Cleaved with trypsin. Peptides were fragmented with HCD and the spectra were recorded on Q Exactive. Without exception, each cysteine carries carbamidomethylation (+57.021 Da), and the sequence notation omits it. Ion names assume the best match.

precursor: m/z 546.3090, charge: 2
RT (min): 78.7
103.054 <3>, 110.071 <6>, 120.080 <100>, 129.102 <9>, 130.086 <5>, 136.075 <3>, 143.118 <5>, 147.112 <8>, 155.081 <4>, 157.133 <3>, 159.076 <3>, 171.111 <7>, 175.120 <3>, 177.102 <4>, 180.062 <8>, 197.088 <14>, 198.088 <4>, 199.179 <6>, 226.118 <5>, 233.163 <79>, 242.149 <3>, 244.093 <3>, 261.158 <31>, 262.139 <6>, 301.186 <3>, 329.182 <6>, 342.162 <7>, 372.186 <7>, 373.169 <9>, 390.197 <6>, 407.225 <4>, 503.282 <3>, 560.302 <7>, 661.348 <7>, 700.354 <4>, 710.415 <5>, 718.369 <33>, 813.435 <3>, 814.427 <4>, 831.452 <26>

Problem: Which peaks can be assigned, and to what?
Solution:
| m/z | ion |
|---|---|
| 147.112 | y1 +K |
| 262.139 | y2 +D |
| 390.197 | y3 +Q |
| 503.282 | y4 +L |
| 560.302 | y5 +G |
| 661.348 | y6 +T |
| 718.369 | y7 +G |
| 831.452 | y8 +I |
| 261.158 | b2 +FL |
| 129.102 | y1-H2O |
| 130.086 | y1-NH3 |
| 372.186 | y3-H2O |
| 373.169 | y3-NH3 |
| 700.354 | y7-H2O |
| 814.427 | y8-NH3 |
| 407.225 | y8-H2O 2+ |
| 233.163 | a2 |
| 143.118 | IG-CO internal |
| 159.076 | GT internal |
| 171.111 | IG internal |
| 242.149 | LQ internal |
| 244.093 | QD internal |
| 329.182 | IGTG internal |
| 120.080 | imm F |

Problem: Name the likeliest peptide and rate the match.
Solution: FLIGTGLQDK (99%)